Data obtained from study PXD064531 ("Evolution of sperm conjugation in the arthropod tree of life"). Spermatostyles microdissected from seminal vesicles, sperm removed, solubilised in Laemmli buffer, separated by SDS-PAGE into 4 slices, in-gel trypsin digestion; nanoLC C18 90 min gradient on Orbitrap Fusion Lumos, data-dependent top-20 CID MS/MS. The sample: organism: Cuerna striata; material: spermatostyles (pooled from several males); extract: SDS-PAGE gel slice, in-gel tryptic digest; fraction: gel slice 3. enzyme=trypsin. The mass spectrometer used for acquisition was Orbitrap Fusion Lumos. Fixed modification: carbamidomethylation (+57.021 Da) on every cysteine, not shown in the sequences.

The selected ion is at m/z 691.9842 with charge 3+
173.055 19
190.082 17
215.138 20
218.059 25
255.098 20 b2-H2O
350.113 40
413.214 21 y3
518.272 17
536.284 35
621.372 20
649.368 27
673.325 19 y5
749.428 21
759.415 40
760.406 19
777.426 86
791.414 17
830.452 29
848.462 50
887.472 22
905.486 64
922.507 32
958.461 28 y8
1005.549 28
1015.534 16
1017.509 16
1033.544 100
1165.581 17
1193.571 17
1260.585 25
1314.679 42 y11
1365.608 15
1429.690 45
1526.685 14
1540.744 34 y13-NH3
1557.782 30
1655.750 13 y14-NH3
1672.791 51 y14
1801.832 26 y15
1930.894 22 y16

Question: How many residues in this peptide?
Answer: Residues: 17.

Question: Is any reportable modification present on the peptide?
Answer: Yes, list acetylation on the N-terminus.

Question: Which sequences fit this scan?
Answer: (ac)-TEEDQDSLRPTSPYHEK [firm, 99%]